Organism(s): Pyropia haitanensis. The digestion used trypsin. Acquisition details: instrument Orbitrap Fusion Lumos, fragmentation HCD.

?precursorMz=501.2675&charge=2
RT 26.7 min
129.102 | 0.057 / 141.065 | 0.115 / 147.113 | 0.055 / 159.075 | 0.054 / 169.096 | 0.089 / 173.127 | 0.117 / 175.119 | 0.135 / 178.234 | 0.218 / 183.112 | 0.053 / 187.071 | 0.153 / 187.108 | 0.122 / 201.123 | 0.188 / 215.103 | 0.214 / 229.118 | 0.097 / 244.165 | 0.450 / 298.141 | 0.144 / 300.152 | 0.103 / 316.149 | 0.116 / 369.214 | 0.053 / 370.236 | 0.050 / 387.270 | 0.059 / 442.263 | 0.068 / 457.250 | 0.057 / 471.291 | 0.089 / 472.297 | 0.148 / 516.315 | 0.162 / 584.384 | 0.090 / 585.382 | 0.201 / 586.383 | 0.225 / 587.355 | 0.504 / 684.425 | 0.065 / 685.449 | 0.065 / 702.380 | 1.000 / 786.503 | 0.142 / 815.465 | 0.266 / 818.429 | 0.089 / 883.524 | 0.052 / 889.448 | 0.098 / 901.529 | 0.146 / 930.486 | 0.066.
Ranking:
1. ADIDAEVLR 0.99
Monoisotopic mass: 1000.5189 Da | Precursor mass error: +1.5 ppm | Cleavages seen: 7 of 8 | From protein: Uncharacterized protein (I4F81_001363, A0ACC3BMM8)
Peak assignments: y6 at 702.380 | y5 at 587.355 | y7 at 815.465 | int DI-CO at 201.123 | y4 at 516.315 | b2 at 187.071 | y1 at 175.119 | b3 at 300.152 | int DI at 229.118 | y8 at 930.486 | y3 at 387.270 | a2 at 159.075